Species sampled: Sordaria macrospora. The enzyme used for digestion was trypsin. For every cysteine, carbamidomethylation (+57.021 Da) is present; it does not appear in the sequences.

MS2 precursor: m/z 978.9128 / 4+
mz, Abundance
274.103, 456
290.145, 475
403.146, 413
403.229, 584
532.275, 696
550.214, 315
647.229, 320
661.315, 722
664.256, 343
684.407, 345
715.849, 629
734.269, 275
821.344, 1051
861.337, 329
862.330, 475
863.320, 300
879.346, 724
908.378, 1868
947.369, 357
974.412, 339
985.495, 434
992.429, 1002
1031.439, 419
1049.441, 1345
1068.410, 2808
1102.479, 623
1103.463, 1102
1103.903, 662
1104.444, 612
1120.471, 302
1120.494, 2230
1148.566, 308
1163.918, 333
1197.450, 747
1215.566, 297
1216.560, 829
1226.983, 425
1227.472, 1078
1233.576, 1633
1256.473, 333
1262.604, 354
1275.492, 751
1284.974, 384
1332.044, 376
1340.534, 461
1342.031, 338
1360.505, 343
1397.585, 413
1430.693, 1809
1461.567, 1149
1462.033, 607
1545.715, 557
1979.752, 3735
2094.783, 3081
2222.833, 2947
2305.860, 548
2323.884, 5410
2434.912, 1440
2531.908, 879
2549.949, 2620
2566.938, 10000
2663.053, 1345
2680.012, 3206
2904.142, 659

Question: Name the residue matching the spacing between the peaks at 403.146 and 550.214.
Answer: Difference 147.068, in line with phenylalanine (F) (residue mass 147.068).

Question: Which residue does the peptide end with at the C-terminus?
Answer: It is arginine (R).

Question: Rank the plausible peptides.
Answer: TGDEFNSQLGALLNETQDSCRDTYECSCEEIDR
Certainty: high

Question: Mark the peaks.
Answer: 2323.884 y18+, 1979.752 y15+, 2094.783 y16+, 2222.833 y17+, 1068.410 y8+, 2549.949 y20-NH3+, 1120.494 b11+, 908.378 y7+, 1233.576 b12+, 2434.912 y19-H2O+, 1049.441 b10+, 2663.053 y21-NH3+, 1461.567 y11+, 1103.463 b11-NH3+, 821.344 y6+, 992.429 b9+, 1216.560 b12-NH3+, 1197.450 y9+, 879.346 b8+, 661.315 y5+, 532.275 y4+, 2904.142 y24-NH3+, 1102.479 b11-H2O+, 403.229 y3+, 2305.860 y18-H2O+, 290.145 y2+, 862.330 b8-NH3+, 1340.534 y21++, 274.103 b3+, 1031.439 b10-H2O+, 403.146 b4+, 664.256 b6+, 1360.505 y10+, 974.412 y24+++, 861.337 b8-H2O+, 647.229 b6-NH3+, 550.214 b5+, 1215.566 b12-H2O+, 734.269 b7-NH3+
Apparently also in the isolation window: LLSVDPANYDDAPLEGIR, 2+, precursor 979.49. Ions: 684.407 y6+, 985.495 y9+, 1262.604 y11+, 1430.693 y13+, 1545.715 y14+